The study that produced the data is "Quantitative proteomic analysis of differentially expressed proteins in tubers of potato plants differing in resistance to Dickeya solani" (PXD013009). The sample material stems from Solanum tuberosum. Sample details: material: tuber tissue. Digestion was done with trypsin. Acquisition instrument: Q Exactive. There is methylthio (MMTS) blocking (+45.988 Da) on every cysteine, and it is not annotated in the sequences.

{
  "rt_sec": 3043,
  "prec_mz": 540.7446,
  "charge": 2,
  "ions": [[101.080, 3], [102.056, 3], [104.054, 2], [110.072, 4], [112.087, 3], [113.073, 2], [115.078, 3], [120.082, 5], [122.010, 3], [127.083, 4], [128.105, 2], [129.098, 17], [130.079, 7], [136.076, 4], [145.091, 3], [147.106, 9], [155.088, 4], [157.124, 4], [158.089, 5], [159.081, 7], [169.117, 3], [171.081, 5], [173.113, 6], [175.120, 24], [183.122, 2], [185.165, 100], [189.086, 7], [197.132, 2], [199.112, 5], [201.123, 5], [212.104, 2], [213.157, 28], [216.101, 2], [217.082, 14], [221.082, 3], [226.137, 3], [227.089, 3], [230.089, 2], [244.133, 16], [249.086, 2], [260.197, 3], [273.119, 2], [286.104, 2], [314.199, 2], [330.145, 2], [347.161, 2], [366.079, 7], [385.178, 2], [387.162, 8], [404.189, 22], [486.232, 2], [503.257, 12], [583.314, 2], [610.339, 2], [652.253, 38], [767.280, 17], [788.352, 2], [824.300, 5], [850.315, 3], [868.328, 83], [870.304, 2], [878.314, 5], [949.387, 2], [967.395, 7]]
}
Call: LVTDCVGGDR
Conf.: near certain
Formula: C42H73N13O16S2; Explained intensity: 69%; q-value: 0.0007; Source protein: Gamma interferon inducible lysosomal thiol reductase family protein (LOC102604365, M1BU83); Location: 264-273; Organism: Solanum tuberosum; Neutral mass: 1079.475 Da
Fragment annotation: 112.09 is imm(R-NH3), 175.12 is y1, 185.17 is a2, 189.09 is TD-CO internal, 201.12 is VT internal, 213.16 is b2, 217.08 is TD internal, 273.12 is y2-NH3, 330.15 is y3-NH3, 366.08 is TDC internal, 387.16 is y4-NH3, 404.19 is y4, 486.23 is y5-NH3, 503.26 is y5, 652.25 is y6, 767.28 is y7, 850.32 is y8-H2O, 868.33 is y8, 949.39 is y9-H2O, 967.40 is y9